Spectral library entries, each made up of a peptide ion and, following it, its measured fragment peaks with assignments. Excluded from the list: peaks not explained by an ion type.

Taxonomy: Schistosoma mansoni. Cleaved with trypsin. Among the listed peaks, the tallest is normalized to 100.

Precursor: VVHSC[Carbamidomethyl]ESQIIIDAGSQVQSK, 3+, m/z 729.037
198.09 6 internal SQ-H2O
199.18 5 internal II-CO
216.10 8 internal SQ
227.18 6 internal II
234.14 16 y2
344.19 8 y3-H2O
362.20 8 y3
461.27 8 y4
676.37 5 y6
712.31 8 b6
733.38 29 y7
804.42 36 y8
909.39 24 b8-H2O
919.45 65 y9
927.40 100 b8
1032.53 51 y10
1040.48 94 b9
1153.57 15 b10
Estimated probability: 99%